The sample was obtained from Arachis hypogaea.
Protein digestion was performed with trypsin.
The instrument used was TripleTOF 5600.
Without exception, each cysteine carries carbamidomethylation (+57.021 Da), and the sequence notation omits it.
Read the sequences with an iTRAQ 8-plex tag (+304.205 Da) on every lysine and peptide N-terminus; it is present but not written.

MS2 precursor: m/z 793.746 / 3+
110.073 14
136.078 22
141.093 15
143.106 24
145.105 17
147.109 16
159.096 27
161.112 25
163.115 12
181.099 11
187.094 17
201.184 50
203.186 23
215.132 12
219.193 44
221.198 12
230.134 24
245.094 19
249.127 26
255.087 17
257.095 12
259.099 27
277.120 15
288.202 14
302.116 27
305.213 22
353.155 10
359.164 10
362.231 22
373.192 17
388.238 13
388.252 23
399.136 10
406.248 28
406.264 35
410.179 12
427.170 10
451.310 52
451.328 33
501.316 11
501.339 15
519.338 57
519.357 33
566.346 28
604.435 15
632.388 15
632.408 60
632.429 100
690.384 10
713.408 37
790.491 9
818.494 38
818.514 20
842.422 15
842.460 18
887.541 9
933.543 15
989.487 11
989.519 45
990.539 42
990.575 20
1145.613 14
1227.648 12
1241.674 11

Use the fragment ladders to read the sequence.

The precursor is at m/z 793.746, its charge is 3+, and its neutral mass is 2378.216 Da.

y ions: C-terminus first, starting mass water plus a proton (19.018):
y1 451.310: +432.292 = K(+304.21)
y2 566.346: +115.036 = D
y3 713.408: +147.062 = F
y4 842.460: +129.052 = E
y5 989.519: +147.059 = F
y? 1145.613: +156.094 = a gap that may be R, or G + V (this step gives no order)
What is left from the last y ion to MH+: 1233.61 = a gap, left open

For the b series, read from the N-terminus and start from a proton (1.007):
b1 406.264: +405.257 = T with the terminal +304.21
b2 519.338: +113.074 = L/I
b3 632.429: +113.091 = L/I
b4 818.514: +186.085 = W
b5 933.543: +115.029 = tentatively D

From b 933.543, y 1145.613 and the neutral mass: 301.07 = a gap, left open

That gives TLLW[115.029][301.07][156.094]FEFDK; these steps do not settle the rest. L is written for L/I.

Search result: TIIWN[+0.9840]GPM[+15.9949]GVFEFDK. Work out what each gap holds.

N[+0.9840] accounts for the 115.029 gap (calc. 115.027).
GPM[+15.9949] accounts for the 301.07 gap (calc. 301.110).
GV accounts for the 156.094 gap (calc. 156.090).
Calculated mass 2378.244 Da; observed 2378.216 Da.

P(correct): 98%
Fragment annotation: 451.31: y1 | 566.35: y2 | 713.41: y3 | 842.46: y4 | 989.52: y5 | 1145.61: y7 | 406.26: b1 | 519.34: b2 | 632.43: b3 | 818.51: b4 | 933.54: b5 | 990.54: b6 | 501.34: b2-H2O | 604.44: a3 | 302.12: internal GPM[+15.9949] | 305.21: cleaved tag